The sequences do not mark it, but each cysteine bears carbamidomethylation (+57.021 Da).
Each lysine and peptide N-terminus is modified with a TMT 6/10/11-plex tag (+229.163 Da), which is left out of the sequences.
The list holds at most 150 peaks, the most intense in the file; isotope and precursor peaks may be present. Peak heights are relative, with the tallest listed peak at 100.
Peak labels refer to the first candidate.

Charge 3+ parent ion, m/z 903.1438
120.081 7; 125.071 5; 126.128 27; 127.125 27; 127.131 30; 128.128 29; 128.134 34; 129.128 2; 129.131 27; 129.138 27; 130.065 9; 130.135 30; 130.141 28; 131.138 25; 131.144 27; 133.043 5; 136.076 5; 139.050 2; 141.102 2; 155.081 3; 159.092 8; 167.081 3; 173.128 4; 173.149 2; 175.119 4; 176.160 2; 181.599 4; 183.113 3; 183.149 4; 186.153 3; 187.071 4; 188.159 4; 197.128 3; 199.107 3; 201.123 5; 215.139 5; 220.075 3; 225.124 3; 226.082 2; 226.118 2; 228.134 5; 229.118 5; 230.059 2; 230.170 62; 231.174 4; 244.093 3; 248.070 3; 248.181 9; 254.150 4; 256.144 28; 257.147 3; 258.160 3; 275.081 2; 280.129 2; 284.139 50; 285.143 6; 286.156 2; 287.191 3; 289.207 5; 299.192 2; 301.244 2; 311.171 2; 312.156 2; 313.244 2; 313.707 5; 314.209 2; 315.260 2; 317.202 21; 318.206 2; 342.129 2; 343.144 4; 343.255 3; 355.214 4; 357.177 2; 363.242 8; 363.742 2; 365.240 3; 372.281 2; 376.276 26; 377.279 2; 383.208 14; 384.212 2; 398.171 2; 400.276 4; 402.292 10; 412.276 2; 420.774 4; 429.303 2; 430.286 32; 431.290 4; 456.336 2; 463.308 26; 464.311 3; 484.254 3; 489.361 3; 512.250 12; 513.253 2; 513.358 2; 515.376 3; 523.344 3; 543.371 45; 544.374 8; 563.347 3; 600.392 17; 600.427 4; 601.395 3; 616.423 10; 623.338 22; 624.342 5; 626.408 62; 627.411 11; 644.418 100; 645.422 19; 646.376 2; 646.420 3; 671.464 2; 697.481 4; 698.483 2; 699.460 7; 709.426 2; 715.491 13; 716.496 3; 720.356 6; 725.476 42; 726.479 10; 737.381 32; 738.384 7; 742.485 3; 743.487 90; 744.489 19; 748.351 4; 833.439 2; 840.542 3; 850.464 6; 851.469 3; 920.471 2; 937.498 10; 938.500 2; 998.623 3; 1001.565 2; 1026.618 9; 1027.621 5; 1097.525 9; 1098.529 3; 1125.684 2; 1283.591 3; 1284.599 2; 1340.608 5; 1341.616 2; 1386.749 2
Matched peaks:
ion	m/z
y1 +K	376.276
y2 +S	463.308
y3 +C	623.338
y4 +N	737.381
y5 +I	850.464
y6 +S	937.498
y7 +C	1097.525
y9 +GE	1283.591
y10 +G	1340.608
b1 +S	317.202
b2 +I	430.286
b3 +L	543.371
b4 +T	644.418
b5 +V	743.487
b6 +P	840.542
b7 +W	1026.618
b8 +V	1125.684
y4-NH3	720.356
y5-NH3	833.439
y6-NH3	920.471
b2-H2O	412.276
b4-H2O	626.408
b5-H2O	725.476
a1	289.207
a2	402.292
a3	515.376
a4	616.423
a5	715.491
a7	998.623
int. TV-CO	173.128
int. TV-H2O	183.113
int. GE	187.071
int. VP	197.128
int. TV	201.123
int. LT	215.139
int. CS-CO	220.075
int. GGE-H2O	226.082
int. IN	228.134
int. VE	229.118
int. CS-H2O	230.059
int. GGE	244.093
int. CS	248.070
int. PW-CO	256.144
int. WV-CO	258.160
int. NC	275.081
int. PW	284.139
int. WV	286.156
int. LTV	314.209
int. ELGG	357.177
int. VPW	383.208
int. TVPW	484.254
int. PWVE	512.250
imm. C(cam)	133.043
imm. W	159.092
cleaved tag	230.170
tag reporter	126.128
tag reporter	127.125
tag reporter	127.131
tag reporter	128.128
tag reporter	128.134
tag reporter	129.128
tag reporter	129.131
tag reporter	129.138
tag reporter	130.135
tag reporter	130.141
tag reporter	131.138
tag reporter	131.144
cleaved tag iso1	231.174
int. PW-CO iso1	257.147
int. PW iso1	285.143
b1 iso1	318.206
y1 iso1	377.279
int. VPW iso1	384.212
b2 iso1	431.290
y2 iso1	464.311
int. PWVE iso1	513.253
b3 iso1	544.374
y3 iso1	624.342
b4-H2O iso1	627.411
b4 iso1	645.422
b4 iso2	646.420
a5 iso1	716.496
b5-H2O iso1	726.479
y4 iso1	738.384
b5 iso1	744.489
y5 iso1	851.469
y6 iso1	938.500
b7 iso1	1027.621
y7 iso1	1098.529
y9 iso1	1284.599
y10 iso1	1341.616
Assignment: SILTVPWVELGGECSINCSK
P(correct): 99%
Mods: only the fixed ones
Mass error: -1.1 ppm
Matched intensity: 86%
Species: Rattus norvegicus
Measured neutral mass: 2706.410 Da
Residues whose order the peaks leave open: E9-L10, G12-E13

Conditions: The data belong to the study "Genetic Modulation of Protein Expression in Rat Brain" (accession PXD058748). Sample origin: Rattus norvegicus. Conditions of this sample: material: whole brain. The proteins had been digested by trypsin. The instrument in this experiment was Orbitrap Fusion; ions were fragmented by HCD.